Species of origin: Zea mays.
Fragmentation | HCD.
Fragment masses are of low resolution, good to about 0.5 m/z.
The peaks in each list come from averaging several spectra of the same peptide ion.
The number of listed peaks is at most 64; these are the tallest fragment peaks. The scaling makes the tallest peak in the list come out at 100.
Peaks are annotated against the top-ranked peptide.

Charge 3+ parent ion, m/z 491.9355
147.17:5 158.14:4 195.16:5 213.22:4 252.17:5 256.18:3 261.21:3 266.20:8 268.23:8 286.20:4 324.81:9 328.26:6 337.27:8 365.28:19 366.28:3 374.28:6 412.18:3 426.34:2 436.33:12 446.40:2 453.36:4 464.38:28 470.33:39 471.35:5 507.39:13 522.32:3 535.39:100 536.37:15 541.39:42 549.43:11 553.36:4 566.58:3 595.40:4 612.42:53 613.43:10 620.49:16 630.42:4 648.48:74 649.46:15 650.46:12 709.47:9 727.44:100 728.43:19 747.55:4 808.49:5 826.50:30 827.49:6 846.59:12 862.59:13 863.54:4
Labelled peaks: y4+ (470.33); y5+ (541.39); y6+ (612.42); y7+ (727.44); y8+ (826.50); b3+ (266.20); b4+ (365.28); b5+ (464.38); b6+ (535.39); b6++ (268.23); b7+ (648.48); b7++ (324.81); b8+ (747.55); b8++ (374.28); b9+ (862.59); b12++ (553.36); y1-NH3+ (158.14); y4-NH3+ (453.36); y6-NH3+ (595.40); y7-H2O+ (709.47); y8-H2O+ (808.49); b7-H2O+ (630.42); a5+ (436.33); a6+ (507.39); a7+ (620.49); b4+ isotope (366.28); y4+ isotope (471.35); b6+ isotope (536.37); y6+ isotope (613.43); b7+ isotope (649.46); y7+ isotope (728.43); y8+ isotope (827.49); b9+ isotope (863.54)
Plausible peptides: {"HAGVVALVDAATGHR": 0.99}
Modifications: none
Molecular formula: C63H104N22O19
Theoretical neutral mass: 1472.7848 Da
Share of listed intensity explained: 88%
Bond coverage: 10 of 14